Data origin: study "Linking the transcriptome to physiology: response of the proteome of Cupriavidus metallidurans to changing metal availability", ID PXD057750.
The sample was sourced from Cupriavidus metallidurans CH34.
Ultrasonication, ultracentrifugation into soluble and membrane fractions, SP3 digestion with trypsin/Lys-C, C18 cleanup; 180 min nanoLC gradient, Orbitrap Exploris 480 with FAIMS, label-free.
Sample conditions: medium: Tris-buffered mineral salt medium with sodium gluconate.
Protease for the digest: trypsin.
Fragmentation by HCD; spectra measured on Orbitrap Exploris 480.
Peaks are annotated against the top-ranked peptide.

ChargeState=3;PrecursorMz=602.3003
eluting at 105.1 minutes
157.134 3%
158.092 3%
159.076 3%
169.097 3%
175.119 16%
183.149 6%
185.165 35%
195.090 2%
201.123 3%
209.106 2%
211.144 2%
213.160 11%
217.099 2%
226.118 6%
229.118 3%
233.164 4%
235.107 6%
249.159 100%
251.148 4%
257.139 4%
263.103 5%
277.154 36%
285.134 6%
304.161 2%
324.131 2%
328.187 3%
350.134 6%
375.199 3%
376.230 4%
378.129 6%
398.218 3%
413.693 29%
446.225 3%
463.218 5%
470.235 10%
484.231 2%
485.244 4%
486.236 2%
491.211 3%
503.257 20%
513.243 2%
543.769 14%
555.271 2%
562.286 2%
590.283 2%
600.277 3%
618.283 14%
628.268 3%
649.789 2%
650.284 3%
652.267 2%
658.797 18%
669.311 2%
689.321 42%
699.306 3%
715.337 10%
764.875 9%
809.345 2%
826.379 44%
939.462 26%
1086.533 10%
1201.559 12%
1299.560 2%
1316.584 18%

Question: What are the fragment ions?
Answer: 158.092 y1-NH3; 175.119 y1; 185.165 internal IV-CO; 201.123 internal ID-CO; 213.160 internal IV; 229.118 internal ID; 235.107 internal N(+0.98)F-CO; 249.159 a2; 251.148 internal LH; 263.103 internal N(+0.98)F; 277.154 b2; 304.161 y2; 324.131 internal HAD; 328.187 internal VID; 375.199 y3; 378.129 internal DN(+0.98)F; 398.218 internal FLH; 413.693 y7(2+); 470.235 y8(2+); 485.244 y4-H2O; 491.211 internal IDN(+0.98)F; 503.257 y4; 513.243 internal N(+0.98)FLH; 543.769 y9(2+); 600.277 y5-H2O; 618.283 y5; 649.789 y11-H2O(2+); 650.284 y11-NH3(2+); 658.797 y11(2+); 689.321 y6; 715.337 y12(2+); 764.875 y13(2+); 809.345 y7-NH3; 826.379 y7; 939.462 y8; 1086.533 y9; 1201.559 y10; 1299.560 y11-NH3; 1316.584 y11

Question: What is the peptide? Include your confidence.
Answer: YIVIDN(+0.98)FLHADQAER
Confidence: almost certain